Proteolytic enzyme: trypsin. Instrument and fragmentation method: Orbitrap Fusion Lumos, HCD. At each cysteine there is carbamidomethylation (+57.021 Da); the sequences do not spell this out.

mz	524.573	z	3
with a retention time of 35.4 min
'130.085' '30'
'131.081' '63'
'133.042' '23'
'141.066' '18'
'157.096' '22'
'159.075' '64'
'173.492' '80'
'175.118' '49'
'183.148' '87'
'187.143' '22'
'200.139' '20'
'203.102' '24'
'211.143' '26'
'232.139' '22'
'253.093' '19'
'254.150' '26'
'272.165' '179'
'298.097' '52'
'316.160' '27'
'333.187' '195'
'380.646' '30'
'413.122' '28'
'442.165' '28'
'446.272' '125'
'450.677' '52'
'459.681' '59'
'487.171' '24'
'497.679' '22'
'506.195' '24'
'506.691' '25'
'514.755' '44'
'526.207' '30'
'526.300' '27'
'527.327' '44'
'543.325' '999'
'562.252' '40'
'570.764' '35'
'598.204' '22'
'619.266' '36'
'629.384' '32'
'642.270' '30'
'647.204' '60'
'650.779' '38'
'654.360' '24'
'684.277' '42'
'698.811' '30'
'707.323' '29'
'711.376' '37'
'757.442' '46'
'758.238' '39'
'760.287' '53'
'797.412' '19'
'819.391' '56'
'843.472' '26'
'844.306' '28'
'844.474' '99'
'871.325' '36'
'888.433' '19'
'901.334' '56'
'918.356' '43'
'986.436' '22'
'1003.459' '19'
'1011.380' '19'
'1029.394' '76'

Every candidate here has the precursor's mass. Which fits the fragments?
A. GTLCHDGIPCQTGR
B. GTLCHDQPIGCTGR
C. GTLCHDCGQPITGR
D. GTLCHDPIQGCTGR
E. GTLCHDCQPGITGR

GTLCHDCGQPITGR, listed as C. b and y ions matched: 11 for A, 11 for B, 15 for C, 11 for D and 13 for E.

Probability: 99%
What each peak is: 543.325 y(5), 333.187 y(3), 446.272 y(4), 183.148 int. PI-CO, 1029.394 b(9), 159.075 b(2), 131.081 a(2), 901.334 b(8), 298.097 int. CH, 175.118 y(1), 684.277 b(6), 562.252 y(10)-NH3++, 650.779 y(11)++, 711.376 y(7)-NH3, 570.764 y(10)++, 698.811 y(12)-NH3++, 642.270 y(11)-NH3++, 526.207 int. LCHD, 707.323 y(12)++, 442.165 b(8)-H2O++, 413.122 int. CHD, 844.306 b(7), 316.160 y(3)-NH3, 526.300 y(5)-NH3, 211.143 int. PI, 254.150 b(3)-H2O, 506.691 b(9)-NH3++, 654.360 y(6)-NH3, 506.195 b(9)-H2O++, 133.042 Imm-C(cam), 986.436 y(9)-NH3, 232.139 y(2), 253.093 int. HD, 1003.459 y(9), 888.433 y(8), 1011.380 b(9)-H2O, 141.066 b(2)-H2O